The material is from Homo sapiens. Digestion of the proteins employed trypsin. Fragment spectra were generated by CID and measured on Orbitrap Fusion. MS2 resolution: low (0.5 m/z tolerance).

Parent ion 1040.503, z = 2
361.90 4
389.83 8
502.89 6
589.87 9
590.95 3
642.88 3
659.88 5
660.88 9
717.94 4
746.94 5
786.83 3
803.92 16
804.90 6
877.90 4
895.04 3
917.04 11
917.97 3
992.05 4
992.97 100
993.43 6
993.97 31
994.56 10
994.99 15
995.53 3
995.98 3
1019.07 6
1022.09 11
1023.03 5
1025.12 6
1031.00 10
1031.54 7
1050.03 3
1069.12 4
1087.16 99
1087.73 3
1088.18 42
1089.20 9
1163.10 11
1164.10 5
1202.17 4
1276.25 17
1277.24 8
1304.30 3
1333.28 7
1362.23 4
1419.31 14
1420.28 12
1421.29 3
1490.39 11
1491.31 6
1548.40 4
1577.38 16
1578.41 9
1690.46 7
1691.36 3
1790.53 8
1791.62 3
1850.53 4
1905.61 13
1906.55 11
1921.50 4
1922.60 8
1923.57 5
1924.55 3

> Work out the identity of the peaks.
361.90 (a1), 389.83 (b1), 502.89 (b2), 589.87 (b3), 590.95 (b3 13C), 659.88 (y6), 660.88 (b4), 717.94 (b5), 746.94 (y7), 803.92 (y8), 804.90 (y8 13C), 917.04 (y9), 917.97 (y9 13C), 992.97 (b7), 1022.09 (a8), 1031.00 (parent-H2O(2+)), 1050.03 (b8), 1069.12 (y11-H2O), 1087.16 (y11), 1163.10 (b9), 1164.10 (b9 13C), 1202.17 (y12), 1276.25 (b10), 1277.24 (b10 13C), 1333.28 (b11), 1362.23 (y13), 1419.31 (y14), 1490.39 (y15), 1491.31 (y15 13C), 1548.40 (b14), 1577.38 (y16), 1578.41 (y16 13C), 1690.46 (y17), 1691.36 (y17 13C), 1790.53 (b16), 1791.62 (b16 13C), 1905.61 (b17), 1906.55 (b17 13C)

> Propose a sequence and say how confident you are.
[TMT6plex]-C[Carbamidomethyl]LSAGC[Carbamidomethyl]DGLLGSGALEDR
Probability correct: 99%

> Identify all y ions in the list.
y6, y7, y8, y9, y11, y12, y13, y14, y15, y16 and y17.

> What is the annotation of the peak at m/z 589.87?
m/z 589.87 represents b3, namely the first 3 residues (CLS), charge 1+.

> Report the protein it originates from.
ADAMTS-like protein 5 (ADAMTSL5, Q6ZMM2), residues 172 to 189.

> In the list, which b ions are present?
b1, b2, b3, b4, b5, b7, b8, b9, b10, b11, b14, b16 and b17.